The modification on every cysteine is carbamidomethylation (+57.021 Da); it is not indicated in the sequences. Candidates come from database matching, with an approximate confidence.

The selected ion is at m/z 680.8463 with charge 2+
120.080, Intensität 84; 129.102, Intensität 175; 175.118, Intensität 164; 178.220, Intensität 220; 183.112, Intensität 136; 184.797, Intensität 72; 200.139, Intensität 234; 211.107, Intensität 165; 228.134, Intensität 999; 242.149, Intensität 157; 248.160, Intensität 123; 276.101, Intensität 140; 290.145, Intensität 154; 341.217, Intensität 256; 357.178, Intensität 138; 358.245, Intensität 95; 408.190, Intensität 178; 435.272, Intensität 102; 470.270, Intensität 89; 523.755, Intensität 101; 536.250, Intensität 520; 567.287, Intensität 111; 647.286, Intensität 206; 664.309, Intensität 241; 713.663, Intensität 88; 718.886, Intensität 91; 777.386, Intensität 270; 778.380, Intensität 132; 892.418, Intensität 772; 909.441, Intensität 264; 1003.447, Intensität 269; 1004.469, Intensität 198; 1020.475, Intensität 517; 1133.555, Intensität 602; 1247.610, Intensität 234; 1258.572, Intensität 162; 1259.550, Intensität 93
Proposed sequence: INLQDLQGACTK
How sure: confident
Lower-ranked matches: n/a
Modifications: only the fixed ones; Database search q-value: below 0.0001; Taxon: Homo sapiens; Observed mass: 1359.678 Da
Fragment matches:
120.080, Intensität 84 <unassigned>; 129.102, Intensität 175 <y1-H2O>; 175.118, Intensität 164 <unassigned>; 178.220, Intensität 220 <unassigned>; 183.112, Intensität 136 <unassigned>; 184.797, Intensität 72 <unassigned>; 200.139, Intensität 234 <a2>; 211.107, Intensität 165 <b2-NH3>; 228.134, Intensität 999 <b2>; 242.149, Intensität 157 <int. LQ>; 248.160, Intensität 123 <y2>; 276.101, Intensität 140 <unassigned>; 290.145, Intensität 154 <unassigned>; 341.217, Intensität 256 <b3>; 357.178, Intensität 138 <int. LQD>; 358.245, Intensität 95 <unassigned>; 408.190, Intensität 178 <y3>; 435.272, Intensität 102 <unassigned>; 470.270, Intensität 89 <unassigned>; 523.755, Intensität 101 <unassigned>; 536.250, Intensität 520 <y5>; 567.287, Intensität 111 <y10++>; 647.286, Intensität 206 <y6-NH3>; 664.309, Intensität 241 <y6>; 713.663, Intensität 88 <unassigned>; 718.886, Intensität 91 <unassigned>; 777.386, Intensität 270 <y7>; 778.380, Intensität 132 <unassigned>; 892.418, Intensität 772 <y8>; 909.441, Intensität 264 <unassigned>; 1003.447, Intensität 269 <y9-NH3>; 1004.469, Intensität 198 <unassigned>; 1020.475, Intensität 517 <y9>; 1133.555, Intensität 602 <y10>; 1247.610, Intensität 234 <y11>; 1258.572, Intensität 162 <unassigned>; 1259.550, Intensität 93 <unassigned>

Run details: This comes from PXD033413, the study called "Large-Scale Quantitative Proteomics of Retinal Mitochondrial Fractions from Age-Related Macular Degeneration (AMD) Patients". The sample derives from Homo sapiens. Conditions of this sample: material: retinal pigment epithelium, organelle-enriched fraction; clinical group: early AMD (Minnesota Grading System stage 2). Digestion of the proteins employed trypsin. Mass spectrometer used: Orbitrap Fusion Lumos.